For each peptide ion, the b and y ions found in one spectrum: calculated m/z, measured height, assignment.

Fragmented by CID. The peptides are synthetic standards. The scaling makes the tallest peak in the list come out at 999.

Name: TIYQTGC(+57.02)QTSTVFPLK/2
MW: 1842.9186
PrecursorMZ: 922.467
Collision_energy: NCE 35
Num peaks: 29
357.250 450 y(3)
378.202 20 b(3)
504.318 729 y(4)
506.261 60 b(4)
590.805 20 y(10) 2+
603.386 60 y(5)
607.309 90 b(5)
664.330 30 b(6)
669.840 10 y(12) 2+
704.434 100 y(6)
733.869 170 y(13) 2+
791.466 200 y(7)
815.401 999 y(14) 2+
824.361 70 b(7)
871.943 40 y(15) 2+
892.514 190 y(8)
952.419 30 b(8)
1020.572 110 y(9)
1053.467 80 b(9)
1140.499 50 b(10)
1180.603 200 y(10)
1237.625 599 y(11)
1241.547 40 b(11)
1338.672 509 y(12)
1340.615 300 b(12)
1466.731 100 y(13)
1487.683 470 b(13)
1629.794 70 y(14)
1697.820 70 b(15)

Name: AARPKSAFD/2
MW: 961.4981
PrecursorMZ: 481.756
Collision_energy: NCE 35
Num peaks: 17
143.081 20 b(2)
262.669 20 b(5) 2+
281.113 470 y(2)
299.183 539 b(3)
306.185 70 b(6) 2+
341.703 110 b(7) 2+
352.150 30 y(3)
410.719 40 y(7) 2+
415.238 999 b(8) 2+
439.182 50 y(4)
446.238 60 y(8) 2+
524.330 509 b(5)
611.362 130 b(6)
664.330 290 y(6)
682.399 549 b(7)
820.431 20 y(7)
829.468 40 b(8)

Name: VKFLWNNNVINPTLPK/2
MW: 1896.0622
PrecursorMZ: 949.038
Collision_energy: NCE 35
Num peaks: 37
357.250 110 y(3)
375.239 70 b(3)
441.276 20 y(8) 2+
458.297 40 y(4)
488.323 90 b(4)
555.350 859 y(5)
558.303 30 b(9) 2+
612.341 10 y(11) 2+
614.846 10 b(10) 2+
669.393 529 y(6)
671.867 50 b(11) 2+
674.402 200 b(5)
705.380 80 y(12) 2+
720.393 20 b(12) 2+
761.922 60 y(13) 2+
770.917 50 b(13) 2+
782.477 410 y(7)
788.445 110 b(6)
827.459 170 b(14) 2+
835.457 140 y(14) 2+
875.986 80 b(15) 2+
881.545 180 y(8)
899.504 190 y(15) 2+
902.488 100 b(7)
995.588 180 y(9)
1016.531 80 b(8)
1109.631 280 y(10)
1115.600 260 b(9)
1223.674 649 y(11)
1228.684 569 b(10)
1342.727 949 b(11)
1409.754 589 y(12)
1439.779 20 b(12)
1522.838 210 y(13)
1540.827 140 b(13)
1653.911 999 b(14)
1669.906 200 y(14)

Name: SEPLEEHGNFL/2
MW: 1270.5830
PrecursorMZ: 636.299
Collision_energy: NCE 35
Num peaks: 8
217.082 30 b(2)
279.170 30 y(2)
528.261 999 y(9) 2+
570.751 180 b(10) 2+
716.336 20 y(6)
845.379 30 y(7)
993.427 40 b(9)
1055.516 130 y(9)

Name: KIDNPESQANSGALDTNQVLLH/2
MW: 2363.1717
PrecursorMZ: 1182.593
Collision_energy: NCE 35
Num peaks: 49
357.213 60 b(3)
382.245 130 y(3)
471.256 90 b(4)
481.313 80 y(4)
568.309 30 b(5)
592.781 70 b(11) 2+
609.372 70 y(5)
634.336 40 y(12) 2+
697.352 290 b(6)
713.352 10 b(14) 2+
723.415 110 y(6)
770.866 30 b(15) 2+
784.384 200 b(7)
790.905 10 y(15) 2+
821.389 20 b(16) 2+
824.462 789 y(7)
834.421 20 y(16) 2+
878.411 90 b(17) 2+
898.942 20 y(17) 2+
912.442 380 b(8)
939.489 509 y(8)
942.440 190 b(18) 2+
947.469 150 y(18) 2+
983.479 599 b(9)
991.974 280 b(19) 2+
1004.490 150 y(19) 2+
1048.516 300 b(20) 2+
1052.573 450 y(9)
1062.004 40 y(20) 2+
1097.522 430 b(10)
1105.058 470 b(21) 2+
1118.546 70 y(21) 2+
1123.611 210 y(10)
1184.554 80 b(11)
1241.576 130 b(12)
1267.664 480 y(12)
1312.613 360 b(13)
1381.707 509 y(13)
1425.697 529 b(14)
1452.744 539 y(14)
1540.724 999 b(15)
1580.803 70 y(15)
1641.771 110 b(16)
1667.835 380 y(16)
1755.814 140 b(17)
1796.877 40 y(17)
1883.873 110 b(18)
1893.930 410 y(18)
1982.941 340 b(19)

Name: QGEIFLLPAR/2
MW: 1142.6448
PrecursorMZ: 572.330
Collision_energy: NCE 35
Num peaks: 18
175.119 40 y(1)
186.087 20 b(2)
246.156 20 y(2)
315.130 160 b(3)
343.209 999 y(3)
415.268 10 y(7) 2+
428.214 140 b(4)
456.293 589 y(4)
479.790 10 y(8) 2+
569.377 40 y(5)
688.366 160 b(6)
716.445 539 y(6)
801.451 290 b(7)
829.529 200 y(7)
898.503 20 b(8)
958.572 40 y(8)
969.540 10 b(9)
1015.594 20 y(9)